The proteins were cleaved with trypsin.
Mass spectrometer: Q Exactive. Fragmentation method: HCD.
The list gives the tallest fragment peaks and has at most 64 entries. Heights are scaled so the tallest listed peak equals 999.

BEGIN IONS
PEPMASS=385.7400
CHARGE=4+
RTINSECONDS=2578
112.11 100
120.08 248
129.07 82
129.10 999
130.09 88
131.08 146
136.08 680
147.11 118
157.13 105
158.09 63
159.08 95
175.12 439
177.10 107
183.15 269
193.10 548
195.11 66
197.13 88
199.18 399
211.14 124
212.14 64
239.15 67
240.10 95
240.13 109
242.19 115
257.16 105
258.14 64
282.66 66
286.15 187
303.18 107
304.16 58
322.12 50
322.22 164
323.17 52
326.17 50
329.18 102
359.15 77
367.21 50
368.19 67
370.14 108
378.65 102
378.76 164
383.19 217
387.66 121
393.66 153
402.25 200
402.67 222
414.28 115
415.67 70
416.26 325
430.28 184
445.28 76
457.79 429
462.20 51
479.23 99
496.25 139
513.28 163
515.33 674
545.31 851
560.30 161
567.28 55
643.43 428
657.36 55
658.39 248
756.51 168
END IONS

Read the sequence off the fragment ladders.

The precursor ion (m/z 385.7400, charge 4+) has a neutral mass of 1538.931 Da.

The y-ion series, read from the C-terminus, with a start of 19.018 (water plus a proton):
y1 175.12: +156.10 = R
y2 303.18: +128.06 = Q
y3 416.26: +113.08 = L/I
y4 515.33: +99.07 = V
y5 643.43: +128.10 = K
y6 756.51: +113.08 = L/I
Interval from the last y ion to the full peptide (MH+): 783.43 = a gap, left open

b ladder as read from the N-terminus, with a proton (1.007) as the base:
b2 257.16: +256.15 = possibly K + Q (order not shown)
b4 513.28: +256.12 = tentatively Q + Q

b 513.28 plus y 756.51 differs from the neutral mass plus two protons by 271.16 = a gap, left open

These steps get as far as [256.15][256.12][271.16]LKVLQR, leaving the gaps open. Each L may be isoleucine.

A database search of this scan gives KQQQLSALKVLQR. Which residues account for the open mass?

256.15 Da is KQ, whose residues add up to 256.154.
256.12 Da is QQ, whose residues add up to 256.117.
271.16 Da is LSA, whose residues add up to 271.153.
Whole peptide: calculated 1538.926 Da, measured 1538.931.

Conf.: very high, 99%
Labelled peaks: [(158.09, "y1-NH3"), (175.12, "y1"), (239.15, "b2-H2O"), (240.13, "b2-NH3"), (257.16, "b2"), (286.15, "y2-NH3"), (303.18, "y2"), (322.22, "y5^2"), (329.18, "int(QLS)"), (367.21, "b3-H2O"), (368.19, "b3-NH3"), (378.76, "y6^2"), (414.28, "y7^2"), (416.26, "y3"), (457.79, "y8^2"), (496.25, "b4-NH3"), (513.28, "b4"), (515.33, "y4"), (643.43, "y5"), (756.51, "y6")]